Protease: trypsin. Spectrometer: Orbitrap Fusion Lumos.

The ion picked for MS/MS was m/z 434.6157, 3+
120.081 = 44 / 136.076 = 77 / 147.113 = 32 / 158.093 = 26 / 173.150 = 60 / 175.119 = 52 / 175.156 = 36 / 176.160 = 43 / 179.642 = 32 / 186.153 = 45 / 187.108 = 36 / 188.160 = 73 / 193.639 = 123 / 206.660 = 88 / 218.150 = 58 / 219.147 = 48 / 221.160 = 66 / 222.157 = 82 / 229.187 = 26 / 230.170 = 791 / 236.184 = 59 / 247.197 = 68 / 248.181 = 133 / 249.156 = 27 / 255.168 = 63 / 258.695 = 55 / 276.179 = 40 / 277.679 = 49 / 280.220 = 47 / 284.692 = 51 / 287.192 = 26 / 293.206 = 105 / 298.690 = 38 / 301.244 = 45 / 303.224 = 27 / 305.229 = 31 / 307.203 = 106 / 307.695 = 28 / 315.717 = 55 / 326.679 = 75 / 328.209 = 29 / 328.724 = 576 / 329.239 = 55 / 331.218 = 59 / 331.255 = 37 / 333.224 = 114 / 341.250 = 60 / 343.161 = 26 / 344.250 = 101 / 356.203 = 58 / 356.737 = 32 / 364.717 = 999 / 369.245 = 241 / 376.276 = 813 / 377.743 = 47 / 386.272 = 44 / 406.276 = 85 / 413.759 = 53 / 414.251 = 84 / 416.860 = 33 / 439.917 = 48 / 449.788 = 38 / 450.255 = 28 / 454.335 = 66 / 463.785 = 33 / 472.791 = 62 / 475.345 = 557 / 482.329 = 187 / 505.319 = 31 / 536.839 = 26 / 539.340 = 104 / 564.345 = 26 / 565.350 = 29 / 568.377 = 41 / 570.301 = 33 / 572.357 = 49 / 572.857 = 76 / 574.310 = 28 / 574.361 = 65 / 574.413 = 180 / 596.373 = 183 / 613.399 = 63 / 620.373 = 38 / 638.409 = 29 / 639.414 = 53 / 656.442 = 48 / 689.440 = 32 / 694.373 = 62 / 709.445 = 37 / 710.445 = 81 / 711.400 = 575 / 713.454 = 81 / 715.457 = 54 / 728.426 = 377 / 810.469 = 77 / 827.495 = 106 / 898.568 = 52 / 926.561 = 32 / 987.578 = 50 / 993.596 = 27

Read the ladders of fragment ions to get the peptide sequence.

For precursor m/z 434.6157 and charge 3+: neutral mass 1300.825 Da.

Starting from water plus a proton (19.018), the y series reads from the C-terminus:
y1 376.276: +357.258 = K(+229.16)
y2 475.345: +99.069 = V
y3 574.413: +99.068 = V
y4 689.440: +115.027 = D
Subtracting the last y ion from MH+: 612.39 = an unresolved gap

b series read N-terminus first; origin at a proton (1.007):
b1 386.272: +385.265 = R with the terminal +229.16
b3 613.399: +227.127 = a gap that fits A + R, or L/I + N, or Q + V (order open)
b4 728.426: +115.027 = D
b5 827.495: +99.069 = V
b6 926.561: +99.066 = V
Spacing between the final b ion and MH+ minus water: 357.26 = K(+229.16)

Sequence with mass gaps: (+229.16)-R[gap 227.127]DVVK(+229.16).

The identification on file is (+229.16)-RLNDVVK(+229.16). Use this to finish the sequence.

227.127: LN, 227.127 by calculation
The peptide's calculated mass is 1300.823 Da.

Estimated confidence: confident
Peaks accounted for: 376.276 is y1, 475.345 is y2, 574.413 is y3, 689.440 is y4, 386.272 is b1, 193.639 is b1(2+), 613.399 is b3, 307.203 is b3(2+), 728.426 is b4, 364.717 is b4(2+), 827.495 is b5, 414.251 is b5(2+), 926.561 is b6, 463.785 is b6(2+), 482.329 is b2-NH3, 596.373 is b3-NH3, 298.690 is b3-NH3(2+), 711.400 is b4-NH3, 356.203 is b4-NH3(2+), 810.469 is b5-NH3, 898.568 is a6, 343.161 is int(LND), 230.170 is intact tag